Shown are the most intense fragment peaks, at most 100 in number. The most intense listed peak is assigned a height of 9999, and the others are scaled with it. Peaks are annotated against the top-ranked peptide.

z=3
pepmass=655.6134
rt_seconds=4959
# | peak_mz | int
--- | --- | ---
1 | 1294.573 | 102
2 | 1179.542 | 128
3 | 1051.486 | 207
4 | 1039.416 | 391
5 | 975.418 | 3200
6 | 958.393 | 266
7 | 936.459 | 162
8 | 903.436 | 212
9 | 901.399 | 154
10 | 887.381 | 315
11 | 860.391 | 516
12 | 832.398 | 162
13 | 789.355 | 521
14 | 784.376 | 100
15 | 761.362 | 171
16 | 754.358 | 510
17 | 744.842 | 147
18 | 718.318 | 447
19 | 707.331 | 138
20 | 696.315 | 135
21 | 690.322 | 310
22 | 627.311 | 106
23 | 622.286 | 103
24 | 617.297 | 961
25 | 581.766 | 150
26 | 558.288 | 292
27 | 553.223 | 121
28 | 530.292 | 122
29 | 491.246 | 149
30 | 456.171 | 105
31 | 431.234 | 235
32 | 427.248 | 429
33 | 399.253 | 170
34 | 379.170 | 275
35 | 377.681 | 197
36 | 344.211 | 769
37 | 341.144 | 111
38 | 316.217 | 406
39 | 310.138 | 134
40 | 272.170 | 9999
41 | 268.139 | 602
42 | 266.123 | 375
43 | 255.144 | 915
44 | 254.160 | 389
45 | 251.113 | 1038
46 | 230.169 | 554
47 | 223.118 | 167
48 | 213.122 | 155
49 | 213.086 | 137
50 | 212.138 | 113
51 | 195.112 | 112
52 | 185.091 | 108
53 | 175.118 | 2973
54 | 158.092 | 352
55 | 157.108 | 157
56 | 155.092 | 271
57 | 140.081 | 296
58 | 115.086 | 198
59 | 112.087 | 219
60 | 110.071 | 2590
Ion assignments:
m/z 175.118: y1 +R
m/z 431.234: y4 +NAA
m/z 617.297: y6 +GE
m/z 754.358: y7 +H
m/z 377.681: y7^2+
m/z 251.113: b2 +[Acetyl]-AH
m/z 379.170: b3 +Q
m/z 157.108: y1-H2O
m/z 158.092: y1-NH3
m/z 936.459: y9-H3PO4
m/z 1051.486: y10-H3PO4
m/z 1179.542: y11-H3PO4
m/z 1294.573: y12-H3PO4
m/z 696.315: y13-H3PO4^2+
m/z 744.842: y14-H3PO4^2+
m/z 223.118: a2
m/z 310.138: internal PPD
m/z 341.144: internal PDQ
m/z 456.171: internal PDQD
m/z 553.223: internal PPDQD
m/z 110.071: immonium H
m/z 112.087: immonium R-NH3
Likeliest peptide: [Acetyl]-AHQPPDQDS[Phospho]LHGENAAR - 99%
Error: +0.5 ppm | Share of listed intensity explained: 32% | Backbone bonds with an ion: 6 of 16 | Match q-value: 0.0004 | Species: Chlamydomonas reinhardtii | Neutral mass: 1963.818 Da | Order taken from the database: A1-H2, P4-L10, G12-E13, N14-A16

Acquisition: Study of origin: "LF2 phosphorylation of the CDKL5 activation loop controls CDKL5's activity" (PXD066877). The sample is from Chlamydomonas reinhardtii. Protease used: trypsin. The method of fragmentation was HCD.